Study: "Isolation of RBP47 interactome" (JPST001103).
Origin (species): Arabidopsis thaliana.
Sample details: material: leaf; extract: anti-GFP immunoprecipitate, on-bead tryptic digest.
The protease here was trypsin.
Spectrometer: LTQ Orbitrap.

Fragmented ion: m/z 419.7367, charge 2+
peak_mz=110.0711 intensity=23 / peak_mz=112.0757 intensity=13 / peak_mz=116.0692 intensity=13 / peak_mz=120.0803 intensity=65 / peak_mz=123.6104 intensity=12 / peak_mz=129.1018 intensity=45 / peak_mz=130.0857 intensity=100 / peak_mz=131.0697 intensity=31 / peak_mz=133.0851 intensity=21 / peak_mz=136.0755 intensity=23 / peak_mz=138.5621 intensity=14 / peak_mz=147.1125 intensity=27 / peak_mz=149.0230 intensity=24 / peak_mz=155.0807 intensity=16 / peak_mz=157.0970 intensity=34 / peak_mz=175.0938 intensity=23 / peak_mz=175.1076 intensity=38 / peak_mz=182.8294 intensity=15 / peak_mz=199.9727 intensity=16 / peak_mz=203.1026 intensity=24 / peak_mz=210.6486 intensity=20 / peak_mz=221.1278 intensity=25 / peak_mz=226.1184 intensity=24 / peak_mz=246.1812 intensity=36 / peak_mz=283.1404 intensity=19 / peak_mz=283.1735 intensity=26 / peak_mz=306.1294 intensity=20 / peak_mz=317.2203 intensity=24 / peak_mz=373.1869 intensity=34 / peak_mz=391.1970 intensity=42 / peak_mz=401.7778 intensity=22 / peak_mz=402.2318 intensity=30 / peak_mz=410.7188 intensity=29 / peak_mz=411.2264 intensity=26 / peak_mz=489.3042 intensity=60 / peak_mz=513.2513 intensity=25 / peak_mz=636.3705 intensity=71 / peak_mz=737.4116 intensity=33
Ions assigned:
| m/z | ion |
|---|---|
| 147.1125 | y1 +K |
| 246.1812 | y2 +V |
| 317.2203 | y3 +A |
| 489.3042 | y5 +AT |
| 636.3705 | y6 +F |
| 737.4116 | y7 +T |
| 203.1026 | b2 +TT |
| 129.1018 | y1-H2O |
| 130.0857 | y1-NH3 |
| 175.1076 | a2 |
| 411.2264 | parent-NH3^2 |
| 391.1970 | FATA internal |
| 120.0803 | immonium F |
Best candidate: TTFATAVK - very high
Formula: C38H63N9O12
Mass error: -0.9 ppm
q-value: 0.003